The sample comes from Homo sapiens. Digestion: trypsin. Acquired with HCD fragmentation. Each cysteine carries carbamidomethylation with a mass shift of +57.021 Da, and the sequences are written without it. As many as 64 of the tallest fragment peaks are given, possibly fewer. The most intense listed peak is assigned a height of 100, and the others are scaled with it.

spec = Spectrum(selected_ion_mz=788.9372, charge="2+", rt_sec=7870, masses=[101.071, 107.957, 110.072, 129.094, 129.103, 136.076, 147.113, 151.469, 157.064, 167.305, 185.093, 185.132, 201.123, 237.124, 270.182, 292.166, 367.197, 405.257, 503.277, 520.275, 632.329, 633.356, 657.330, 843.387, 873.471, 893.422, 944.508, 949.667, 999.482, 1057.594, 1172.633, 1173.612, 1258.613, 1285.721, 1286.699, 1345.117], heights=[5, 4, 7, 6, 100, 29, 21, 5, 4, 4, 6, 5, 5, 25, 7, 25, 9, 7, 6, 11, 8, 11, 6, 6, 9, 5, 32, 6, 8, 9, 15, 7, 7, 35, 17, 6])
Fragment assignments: 147.113 (y_1 +K), 503.277 (y_4 +ENL), 632.329 (y_5 +E), 873.471 (y_7 +QL), 944.508 (y_8 +A), 1057.594 (y_9 +I), 1172.633 (y_10 +D), 1285.721 (y_11 +L), 292.166 (b_2 +YK), 405.257 (b_3 +L), 520.275 (b_4 +D), 633.356 (b_5 +I), 129.103 (y_1-H2O), 101.071 (imm Q), 136.076 (imm Y)
Match: YKLDIAQLEENLK
Posterior probability: 99%
Lower-ranked matches: none
Modifications: none
Mass error: +5.7 ppm
Bonds covered: 8 of 12
Protein: Hyaluronan mediated motility receptor (HMMR, O75330)
Protein positions: 250-262
Neutral mass: 1575.860 Da